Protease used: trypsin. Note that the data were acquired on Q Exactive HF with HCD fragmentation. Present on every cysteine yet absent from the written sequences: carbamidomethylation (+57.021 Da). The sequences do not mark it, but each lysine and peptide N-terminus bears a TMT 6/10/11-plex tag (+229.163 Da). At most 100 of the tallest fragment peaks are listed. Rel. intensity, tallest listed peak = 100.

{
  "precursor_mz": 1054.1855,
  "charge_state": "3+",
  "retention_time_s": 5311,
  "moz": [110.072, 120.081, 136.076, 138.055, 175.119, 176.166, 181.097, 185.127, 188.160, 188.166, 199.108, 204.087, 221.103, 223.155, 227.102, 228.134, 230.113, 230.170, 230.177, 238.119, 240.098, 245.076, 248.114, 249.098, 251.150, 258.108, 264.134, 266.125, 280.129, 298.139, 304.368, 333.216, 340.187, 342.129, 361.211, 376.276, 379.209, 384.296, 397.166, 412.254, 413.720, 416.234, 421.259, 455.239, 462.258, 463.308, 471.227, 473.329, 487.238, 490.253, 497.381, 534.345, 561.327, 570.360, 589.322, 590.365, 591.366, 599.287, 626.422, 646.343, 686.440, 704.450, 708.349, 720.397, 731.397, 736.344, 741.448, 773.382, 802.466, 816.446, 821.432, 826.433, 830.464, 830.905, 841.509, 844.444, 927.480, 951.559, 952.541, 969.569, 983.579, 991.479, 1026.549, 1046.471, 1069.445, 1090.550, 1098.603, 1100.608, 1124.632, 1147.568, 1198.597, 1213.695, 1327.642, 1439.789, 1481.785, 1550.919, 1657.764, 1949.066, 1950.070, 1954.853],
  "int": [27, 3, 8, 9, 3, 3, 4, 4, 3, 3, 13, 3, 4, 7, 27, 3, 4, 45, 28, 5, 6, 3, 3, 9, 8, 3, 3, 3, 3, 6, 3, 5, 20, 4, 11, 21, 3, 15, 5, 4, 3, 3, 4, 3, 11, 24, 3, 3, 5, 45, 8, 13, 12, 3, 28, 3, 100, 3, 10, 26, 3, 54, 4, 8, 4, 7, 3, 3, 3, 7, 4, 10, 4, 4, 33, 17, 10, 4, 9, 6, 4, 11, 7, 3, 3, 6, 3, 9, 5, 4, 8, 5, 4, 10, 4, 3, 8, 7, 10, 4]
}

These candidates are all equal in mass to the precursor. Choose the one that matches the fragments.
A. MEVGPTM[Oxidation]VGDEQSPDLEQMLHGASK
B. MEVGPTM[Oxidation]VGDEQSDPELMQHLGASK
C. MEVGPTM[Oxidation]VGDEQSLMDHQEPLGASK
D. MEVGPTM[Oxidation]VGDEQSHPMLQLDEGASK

B

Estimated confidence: almost certain
Fragment annotation: 591.366 -> y(4), 704.450 -> y(5), 230.170 -> intact tag, 490.253 -> b(2), 841.509 -> y(6), 589.322 -> b(3), 110.072 -> immonium H, 227.102 -> PE internal, 646.343 -> b(4), 463.308 -> y(2), 376.276 -> y(1), 340.187 -> PEL internal, 844.444 -> b(6), 534.345 -> y(3), 199.108 -> PT internal, 561.327 -> a(3), 361.211 -> b(1), 462.258 -> a(2), 991.479 -> b(7), 1439.789 -> y(11), 927.480 -> b(7)-CH4SO, 826.433 -> b(6)-H2O, 952.541 -> y(7)-NH3, 1100.608 -> y(8), 1198.597 -> b(10)-CH4SO, 720.397 -> y(11) 2+, 1657.764 -> b(14)-CH4SO, 251.150 -> HL internal, 1026.549 -> b(8)-CH4SO, 223.155 -> y(2)-H2O 2+, 816.446 -> a(6), 736.344 -> PELMQH internal, 240.098 -> EQ-H2O internal, 1090.550 -> b(8), 969.569 -> y(7), 397.166 -> MQH internal, 333.216 -> a(1), 1213.695 -> y(9), 951.559 -> y(7)-H2O, 230.113 -> EQ-CO internal, 342.129 -> DPE internal, 412.254 -> y(6)-H2O 2+, 421.259 -> y(6) 2+, 1327.642 -> y(23)-NH3 2+, 1147.568 -> b(9), 821.432 -> y(13) 2+, 181.097 -> PT-H2O internal, 266.125 -> QH internal, 379.209 -> QHL internal, 258.108 -> EQ internal, 471.227 -> PELM internal, 599.287 -> PELMQ internal, 245.076 -> DE internal, 686.440 -> y(5)-H2O